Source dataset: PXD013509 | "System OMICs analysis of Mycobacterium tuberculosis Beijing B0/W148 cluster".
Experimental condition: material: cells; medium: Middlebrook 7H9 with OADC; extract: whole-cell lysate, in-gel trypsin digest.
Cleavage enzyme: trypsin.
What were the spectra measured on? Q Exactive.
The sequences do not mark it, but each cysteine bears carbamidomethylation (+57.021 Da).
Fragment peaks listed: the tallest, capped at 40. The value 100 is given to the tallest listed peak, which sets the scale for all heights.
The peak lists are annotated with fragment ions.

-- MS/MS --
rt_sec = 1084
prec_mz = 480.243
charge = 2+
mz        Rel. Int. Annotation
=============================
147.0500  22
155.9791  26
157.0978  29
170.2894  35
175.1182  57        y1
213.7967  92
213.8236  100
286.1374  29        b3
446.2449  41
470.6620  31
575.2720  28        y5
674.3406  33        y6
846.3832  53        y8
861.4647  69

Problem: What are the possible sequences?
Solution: IGDVEAAER (confident)

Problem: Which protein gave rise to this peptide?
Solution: SEC-C domain-containing protein (J8J21_01755, A0ABD4PU80), residues 377 to 385; it is shared, with other genes numbering 1.

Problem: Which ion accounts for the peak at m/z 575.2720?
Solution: The identity of the m/z 575.2720 peak is y5: the last 5 residues (EAAER), charge 1+.